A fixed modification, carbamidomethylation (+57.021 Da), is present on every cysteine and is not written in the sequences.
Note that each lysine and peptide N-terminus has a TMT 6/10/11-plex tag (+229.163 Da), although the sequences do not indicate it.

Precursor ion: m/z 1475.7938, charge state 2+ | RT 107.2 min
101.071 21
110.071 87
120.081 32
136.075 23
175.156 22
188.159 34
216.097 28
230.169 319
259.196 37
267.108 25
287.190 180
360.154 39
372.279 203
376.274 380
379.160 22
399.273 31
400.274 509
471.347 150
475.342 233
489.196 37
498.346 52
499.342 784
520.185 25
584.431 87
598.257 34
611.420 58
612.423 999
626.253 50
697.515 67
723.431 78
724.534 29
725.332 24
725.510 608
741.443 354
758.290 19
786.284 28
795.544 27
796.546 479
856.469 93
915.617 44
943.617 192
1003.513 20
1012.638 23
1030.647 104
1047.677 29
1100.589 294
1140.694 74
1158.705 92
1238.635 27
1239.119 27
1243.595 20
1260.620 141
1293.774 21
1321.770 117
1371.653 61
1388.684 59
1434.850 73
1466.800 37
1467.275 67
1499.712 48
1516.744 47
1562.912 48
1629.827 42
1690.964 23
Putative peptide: GLVLIAFSQYLQQCPFDEHVK
Assignment confidence: 99%
Modified residues: only the fixed ones; Calculated mass: 2949.5828 Da; Source protein: Albumin (ALB, P02769); Residues: 45-65; Organism: Bos taurus
Fragment matches: b4 612.423, b3 499.342, b5 725.510, b2 400.274, b6 796.546, y1 376.274, y4 741.443, cleaved tag 230.169, y7 1100.589, y2 475.342, a2 372.279, b7 943.617, b1 287.190, a3 471.347, y8 1260.620, b10 1321.770, b8 1030.647, y5 856.469, b9 1158.705, immonium H 110.071, a4 584.431, y4-H2O 723.431, b9-H2O 1140.694, b11 1434.850, prec-NH3²⁺ 1467.275, a5 697.515, y9-NH3 1371.653, y9 1388.684, internal-PFDEH 626.253, y10-NH3 1499.712, b12 1562.912, y10 1516.744, a7 915.617, y11 1629.827, internal-PFD 360.154, a1 259.196, internal-PFDE 489.196, prec-H2O²⁺ 1466.800, immonium F 120.081, internal-SQ 216.097, b19²⁺ 1238.635, internal-CPFD 520.185, internal-EH 267.108, b8-H2O 1012.638, b13 1690.964, immonium Y 136.075, internal-SQY 379.160, immonium Q 101.071, a10 1293.774, y8-NH3 1243.595

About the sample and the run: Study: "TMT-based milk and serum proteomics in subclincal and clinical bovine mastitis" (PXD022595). Organism of origin: Bos taurus. The sample: material: serum. For digestion, trypsin was used. Spectra were acquired on Q Exactive.